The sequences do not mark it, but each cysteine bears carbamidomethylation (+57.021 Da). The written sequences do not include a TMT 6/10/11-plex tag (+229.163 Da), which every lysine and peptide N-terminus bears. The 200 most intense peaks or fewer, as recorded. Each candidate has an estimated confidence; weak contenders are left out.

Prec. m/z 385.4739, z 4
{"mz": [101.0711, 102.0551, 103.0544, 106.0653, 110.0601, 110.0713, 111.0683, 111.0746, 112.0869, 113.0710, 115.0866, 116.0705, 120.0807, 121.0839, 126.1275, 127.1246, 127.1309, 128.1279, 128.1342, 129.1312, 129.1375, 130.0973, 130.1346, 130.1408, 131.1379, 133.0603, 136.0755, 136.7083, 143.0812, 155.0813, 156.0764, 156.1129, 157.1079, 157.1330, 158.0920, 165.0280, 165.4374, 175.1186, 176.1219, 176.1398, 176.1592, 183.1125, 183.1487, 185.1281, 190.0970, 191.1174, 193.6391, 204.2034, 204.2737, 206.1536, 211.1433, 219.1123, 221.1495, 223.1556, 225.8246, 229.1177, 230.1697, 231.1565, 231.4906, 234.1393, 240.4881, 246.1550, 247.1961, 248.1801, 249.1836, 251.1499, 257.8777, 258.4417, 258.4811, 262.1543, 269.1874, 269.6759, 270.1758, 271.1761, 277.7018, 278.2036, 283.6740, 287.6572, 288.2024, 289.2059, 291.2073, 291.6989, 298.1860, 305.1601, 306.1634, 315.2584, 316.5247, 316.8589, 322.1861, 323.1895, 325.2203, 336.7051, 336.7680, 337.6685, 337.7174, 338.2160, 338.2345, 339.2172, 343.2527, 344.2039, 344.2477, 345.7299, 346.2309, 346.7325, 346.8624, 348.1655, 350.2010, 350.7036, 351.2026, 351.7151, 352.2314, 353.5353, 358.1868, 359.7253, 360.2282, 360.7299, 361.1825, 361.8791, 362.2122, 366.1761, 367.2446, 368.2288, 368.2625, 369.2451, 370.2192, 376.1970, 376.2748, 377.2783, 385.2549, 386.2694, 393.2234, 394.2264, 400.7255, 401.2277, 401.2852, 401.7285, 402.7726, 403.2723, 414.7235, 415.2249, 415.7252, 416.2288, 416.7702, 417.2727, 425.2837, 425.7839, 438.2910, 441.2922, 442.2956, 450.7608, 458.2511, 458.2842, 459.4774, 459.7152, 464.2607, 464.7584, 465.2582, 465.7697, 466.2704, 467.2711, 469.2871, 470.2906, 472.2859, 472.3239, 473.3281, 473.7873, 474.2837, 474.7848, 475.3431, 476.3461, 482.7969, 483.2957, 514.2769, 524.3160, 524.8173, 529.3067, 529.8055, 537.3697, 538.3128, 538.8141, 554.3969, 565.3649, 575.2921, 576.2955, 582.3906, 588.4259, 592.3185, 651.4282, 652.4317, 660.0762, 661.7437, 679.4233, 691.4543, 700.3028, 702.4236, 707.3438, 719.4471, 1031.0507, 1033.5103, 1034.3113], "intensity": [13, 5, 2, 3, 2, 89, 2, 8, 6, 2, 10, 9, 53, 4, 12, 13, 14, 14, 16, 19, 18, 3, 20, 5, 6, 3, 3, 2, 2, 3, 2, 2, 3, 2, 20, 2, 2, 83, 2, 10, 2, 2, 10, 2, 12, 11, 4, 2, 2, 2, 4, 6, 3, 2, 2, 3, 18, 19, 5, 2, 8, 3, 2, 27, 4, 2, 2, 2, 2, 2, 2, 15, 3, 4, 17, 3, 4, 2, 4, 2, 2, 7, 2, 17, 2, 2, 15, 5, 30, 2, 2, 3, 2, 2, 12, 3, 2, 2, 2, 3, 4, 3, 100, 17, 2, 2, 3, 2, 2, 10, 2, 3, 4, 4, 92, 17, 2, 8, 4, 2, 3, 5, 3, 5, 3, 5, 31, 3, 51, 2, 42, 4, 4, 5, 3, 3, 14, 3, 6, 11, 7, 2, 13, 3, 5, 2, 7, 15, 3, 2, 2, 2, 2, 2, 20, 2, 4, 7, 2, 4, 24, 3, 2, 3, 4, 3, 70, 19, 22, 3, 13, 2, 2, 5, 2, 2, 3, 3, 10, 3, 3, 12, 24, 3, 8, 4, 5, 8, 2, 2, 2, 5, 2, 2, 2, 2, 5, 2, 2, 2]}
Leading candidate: RPVHLDQAAFR (prob. 99%)
Modifications: only the fixed ones
Elemental formula: C66[13C]4H112N21[15N]O17
Error: -1.0 ppm
Intensity explained: 55%
Bond coverage: 9 of 10
Precursor neutral mass: 1537.866 Da
Order taken from the database: P2-V3
Interpreted peaks: b4++ (360.2282); Imm-H (110.0713); y1 (175.1186); b6++ (474.2837); Imm-F (120.0807); y3 (393.2234); y2 (322.1861); y5-NH3 (575.2921); reporter ion (130.1346); y4 (464.2607); y1-NH3 (158.0920); reporter ion (129.1312); b6++ M+1 (474.7848); cleaved tag (230.1697); reporter ion (129.1375); b4++ M+1 (360.7299); y2-NH3 (305.1601); reporter ion (128.1342); b6+++ (316.5247); reporter ion (127.1309); reporter ion (128.1279); Imm-Q (101.0711); b5++ (416.7702); reporter ion (127.1246); reporter ion (126.1275); b3-NH3 (565.3649); internal AF-CO (191.1174); b4-NH3++ (351.7151); b7++ (538.3128); internal AA-CO (115.0866); b3 (582.3906); b4+++ (240.4881); Imm-H M+1 (111.0746); b3++ (291.6989); b6-NH3++ (465.7697); Imm-R-NH3 (112.0869); internal AF (219.1123); reporter ion (131.1379); reporter ion (130.1408); y5 (592.3185); b6+++ M+1 (316.8589); b4 (719.4471); y3-NH3 (376.1970); y3 M+1 (394.2264); b1++ (193.6391); Imm-F M+1 (121.0839); b7++ M+1 (538.8141); y5-NH3 M+1 (576.2955); b5++ M+1 (417.2727); internal LD (229.1177); a3 (554.3969); y1-H2O (157.1079); y2 M+1 (323.1895); internal HL-CO (223.1556); internal HL (251.1499); y1 M+1 (176.1219); internal HLD (366.1761); b6-NH3++ M+1 (466.2704); y2-NH3 M+1 (306.1634); b4-NH3 (702.4236); b7-H2O++ (529.3067); y6 (707.3438); internal AA (143.0812); a4 (691.4543)

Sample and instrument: The origin of the sample is Mus musculus. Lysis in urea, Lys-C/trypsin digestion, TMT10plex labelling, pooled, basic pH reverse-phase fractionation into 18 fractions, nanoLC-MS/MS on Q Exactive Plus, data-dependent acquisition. The sample: material: primary lung fibroblasts; tmt channels: control, hypoosmotic, hyperosmotic, low temperature, high temperature (duplicates) mixed in one run. The proteins were cleaved with trypsin. Which fragmentation method? HCD.